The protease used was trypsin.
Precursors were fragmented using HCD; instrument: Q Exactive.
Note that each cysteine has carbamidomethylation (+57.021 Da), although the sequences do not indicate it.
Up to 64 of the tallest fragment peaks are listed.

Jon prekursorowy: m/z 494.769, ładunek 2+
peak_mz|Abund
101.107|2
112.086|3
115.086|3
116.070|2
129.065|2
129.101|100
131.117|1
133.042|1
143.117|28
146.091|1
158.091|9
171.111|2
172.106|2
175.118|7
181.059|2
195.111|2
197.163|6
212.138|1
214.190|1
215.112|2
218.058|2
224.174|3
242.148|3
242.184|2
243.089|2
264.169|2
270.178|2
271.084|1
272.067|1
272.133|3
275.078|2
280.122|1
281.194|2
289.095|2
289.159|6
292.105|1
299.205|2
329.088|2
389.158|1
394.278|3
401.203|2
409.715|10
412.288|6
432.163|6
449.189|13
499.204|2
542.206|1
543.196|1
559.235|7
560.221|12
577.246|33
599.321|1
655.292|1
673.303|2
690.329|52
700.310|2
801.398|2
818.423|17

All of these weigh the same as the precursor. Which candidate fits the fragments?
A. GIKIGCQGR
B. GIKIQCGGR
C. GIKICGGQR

(B)
Matched b and y ions: 8 for A, 10 for B and 8 for C.

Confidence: 0.99
Ion assignments: 101.11 (imm K); 112.09 (imm R-NH3); 133.04 (imm C(cam)); 143.12 (a2); 158.09 (y1-NH3); 171.11 (b2); 175.12 (y1); 214.19 (int IK-CO); 215.11 (y2-NH3); 218.06 (int CG); 242.15 (int IQ); 242.18 (int IK); 272.13 (y3-NH3); 275.08 (int CGG); 281.19 (b3-H2O); 289.10 (int QC); 289.16 (y3); 299.21 (b3); 394.28 (b4-H2O); 401.20 (y7-NH3^2); 409.72 (y7^2); 412.29 (b4); 432.16 (y4-NH3); 449.19 (y4); 560.22 (y5-NH3); 577.25 (y5); 673.30 (y6-NH3); 690.33 (y6); 801.40 (y7-NH3); 818.42 (y7)